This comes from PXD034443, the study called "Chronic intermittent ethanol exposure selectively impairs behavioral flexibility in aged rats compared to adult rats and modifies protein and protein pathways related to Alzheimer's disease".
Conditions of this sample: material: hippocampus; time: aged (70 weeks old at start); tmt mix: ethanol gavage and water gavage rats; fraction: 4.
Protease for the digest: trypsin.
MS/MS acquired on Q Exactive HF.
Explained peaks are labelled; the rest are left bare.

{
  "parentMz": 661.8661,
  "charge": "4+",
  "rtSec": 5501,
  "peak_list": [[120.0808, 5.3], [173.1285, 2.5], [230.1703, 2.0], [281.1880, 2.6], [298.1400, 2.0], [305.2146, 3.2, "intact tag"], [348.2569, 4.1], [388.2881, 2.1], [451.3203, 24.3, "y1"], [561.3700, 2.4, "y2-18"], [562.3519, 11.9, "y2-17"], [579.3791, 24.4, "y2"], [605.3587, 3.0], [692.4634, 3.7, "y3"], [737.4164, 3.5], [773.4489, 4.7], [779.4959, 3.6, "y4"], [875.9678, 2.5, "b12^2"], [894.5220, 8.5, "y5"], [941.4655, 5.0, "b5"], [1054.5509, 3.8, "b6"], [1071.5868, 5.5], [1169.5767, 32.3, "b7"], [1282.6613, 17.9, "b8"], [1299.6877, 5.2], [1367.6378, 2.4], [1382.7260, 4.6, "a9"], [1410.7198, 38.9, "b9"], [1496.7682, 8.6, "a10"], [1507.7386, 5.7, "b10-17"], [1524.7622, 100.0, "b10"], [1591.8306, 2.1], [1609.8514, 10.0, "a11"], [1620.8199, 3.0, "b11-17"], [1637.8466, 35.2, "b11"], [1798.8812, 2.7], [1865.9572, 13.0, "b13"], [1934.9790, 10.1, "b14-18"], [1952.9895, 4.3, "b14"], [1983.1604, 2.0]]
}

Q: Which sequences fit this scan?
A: [TMTpro]-SYRDDIDLQNLIDSLQK[TMTpro]
Match probability: 99%

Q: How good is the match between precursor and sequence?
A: The error is -0.5 ppm relative to the theoretical m/z of 661.8664.

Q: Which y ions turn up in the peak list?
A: y1, y2, y3, y4 and y5.